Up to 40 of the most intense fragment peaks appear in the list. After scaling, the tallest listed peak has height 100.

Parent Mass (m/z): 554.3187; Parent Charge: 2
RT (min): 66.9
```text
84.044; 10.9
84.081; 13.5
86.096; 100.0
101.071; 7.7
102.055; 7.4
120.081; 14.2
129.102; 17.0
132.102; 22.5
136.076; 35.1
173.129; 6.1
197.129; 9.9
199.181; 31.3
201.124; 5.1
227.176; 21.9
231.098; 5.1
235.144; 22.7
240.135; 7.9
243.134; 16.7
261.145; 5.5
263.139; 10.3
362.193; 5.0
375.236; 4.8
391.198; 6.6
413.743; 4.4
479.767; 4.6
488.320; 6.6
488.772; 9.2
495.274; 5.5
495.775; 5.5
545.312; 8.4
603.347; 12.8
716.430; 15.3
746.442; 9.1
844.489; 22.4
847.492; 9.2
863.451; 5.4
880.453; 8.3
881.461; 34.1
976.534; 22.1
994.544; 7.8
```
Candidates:
* ILEKYVTEI | fairly high, 90%
* LLDKLYTEL | very low, 10%
The fragments do not clearly separate these candidates.
Elemental formula: C52H86N10O16; Theoretical neutral mass: 1106.6223 Da; Precursor error: +0.5 ppm; Intensity explained: 74%; Backbone bonds with an ion: 5 of 8; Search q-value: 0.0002; Taxon: Homo sapiens; Residues whose order the peaks leave open: E3-V6
Assignments for the first candidate: immonium E-H2O 84.044, immonium K-NH3 84.081, immonium L/I 86.096, immonium E 102.055, y(1) 132.102, immonium Y 136.076, internal VT-CO 173.129, a(2) 199.181, internal VT 201.124, b(2) 227.176, internal TE 231.098, internal YV-CO 235.144, y(2)-H2O 243.134, y(2) 261.145, internal YV 263.139, y(3) 362.193, b(8)-H2O++ 479.767, b(8)++ 488.772, precursor-H2O++ 545.312, b(6) 746.442, b(7) 847.492, y(7)-H2O 863.451, y(7) 881.461, b(8) 976.534, y(8) 994.544

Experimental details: In terms of species, the sample is from Homo sapiens. Conditions of this sample: run type: fraction series; strain: SK-N-MC expressing HLA-A*02:01; material: cells; health: Ewing sarcoma; treatment: interferon gamma; dose: 100 IU/mL; time: 24 h; extract: HLA class I peptides (bb7.2 immunoprecipitation); fraction: 1. Digestion: none; peptides measured without protease treatment. Peptides were fragmented with HCD and the spectra were recorded on Orbitrap Fusion.